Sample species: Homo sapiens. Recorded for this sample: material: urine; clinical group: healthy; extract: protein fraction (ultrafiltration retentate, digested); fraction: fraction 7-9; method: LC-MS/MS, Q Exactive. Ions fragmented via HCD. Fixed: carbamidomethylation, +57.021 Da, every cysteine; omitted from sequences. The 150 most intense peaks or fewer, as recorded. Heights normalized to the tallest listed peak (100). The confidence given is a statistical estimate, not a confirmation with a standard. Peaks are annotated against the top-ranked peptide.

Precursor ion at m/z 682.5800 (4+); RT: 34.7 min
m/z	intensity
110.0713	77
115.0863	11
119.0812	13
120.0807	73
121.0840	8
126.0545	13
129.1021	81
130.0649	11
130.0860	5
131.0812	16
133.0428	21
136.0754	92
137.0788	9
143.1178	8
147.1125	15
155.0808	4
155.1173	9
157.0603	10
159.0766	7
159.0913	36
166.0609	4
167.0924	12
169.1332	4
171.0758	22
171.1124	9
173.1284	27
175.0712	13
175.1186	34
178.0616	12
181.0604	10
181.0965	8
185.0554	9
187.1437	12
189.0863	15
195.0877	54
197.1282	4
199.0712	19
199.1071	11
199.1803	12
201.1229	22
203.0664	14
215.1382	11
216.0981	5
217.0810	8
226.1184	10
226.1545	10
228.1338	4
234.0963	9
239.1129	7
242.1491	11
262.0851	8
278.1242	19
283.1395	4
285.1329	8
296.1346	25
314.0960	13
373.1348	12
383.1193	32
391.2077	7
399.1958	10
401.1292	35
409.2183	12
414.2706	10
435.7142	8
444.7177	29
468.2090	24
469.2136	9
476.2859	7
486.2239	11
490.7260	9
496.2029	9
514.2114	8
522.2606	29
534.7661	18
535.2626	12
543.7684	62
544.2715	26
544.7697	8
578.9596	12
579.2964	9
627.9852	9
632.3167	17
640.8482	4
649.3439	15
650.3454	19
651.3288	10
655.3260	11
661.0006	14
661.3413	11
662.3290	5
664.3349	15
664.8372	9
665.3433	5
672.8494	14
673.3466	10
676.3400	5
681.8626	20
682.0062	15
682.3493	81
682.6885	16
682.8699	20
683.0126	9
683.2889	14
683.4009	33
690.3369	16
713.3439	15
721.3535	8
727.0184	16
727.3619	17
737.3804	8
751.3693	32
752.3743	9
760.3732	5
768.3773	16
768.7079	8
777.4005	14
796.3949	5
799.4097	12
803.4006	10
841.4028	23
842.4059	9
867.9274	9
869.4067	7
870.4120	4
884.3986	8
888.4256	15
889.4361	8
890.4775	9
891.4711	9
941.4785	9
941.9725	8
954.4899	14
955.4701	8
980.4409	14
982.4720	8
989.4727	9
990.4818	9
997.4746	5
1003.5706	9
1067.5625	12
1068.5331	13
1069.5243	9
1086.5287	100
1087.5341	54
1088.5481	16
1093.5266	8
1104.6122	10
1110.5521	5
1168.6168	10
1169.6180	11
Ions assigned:
175.12	y1+
522.26	y4+
751.37	y6+
888.43	y7+
444.72	y7++
989.47	y8+
1086.53	y9+
543.77	y9++
799.41	y14++
867.93	y15++
578.96	y15+++
941.48	y16++
627.99	y16+++
217.08	b2+
768.38	b20+++
632.32	y5-H2O+
435.71	y7-H2O++
1068.53	y9-H2O+
534.77	y9-H2O++
199.07	b2-H2O+
314.10	b3-H2O+
401.13	b4-H2O+
514.21	b5-H2O+
980.44	b17-NH3++
189.09	a2+
171.11	internal PT-CO
173.13	internal SI-CO
175.07	internal SD-CO
181.10	internal PT-H2O
185.06	internal SD-H2O
199.11	internal PT
201.12	internal SI
203.07	internal SD
226.12	internal QP
228.13	internal NL
239.11	internal TH
242.15	internal IQ
285.13	internal FH
399.20	internal NGNL
110.07	immonium H
120.08	immonium F
136.08	immonium Y
159.09	immonium W
121.08	immonium F iso1
137.08	immonium Y iso1
535.26	y9-H2O++ iso1
544.27	y9++ iso1
544.77	y9++ iso2
579.30	y15+++ iso1
752.37	y6+ iso1
768.71	b20+++ iso1
889.44	y7+ iso1
941.97	y16++ iso1
990.48	y8+ iso1
1087.53	y9+ iso1
Peptide: ESDSIQWFHNGNLIPTHTQPSYR
Certainty: 99%
Mods: none | Molecular formula: C121H175N35O38 | Precursor mass error: +2.6 ppm | Cleavages seen: 11 of 22 | Observed mass: 2726.291 Da | Order taken from the database: E1-S2, D3-W7, N10-I14, T18-Q19, S21-Y22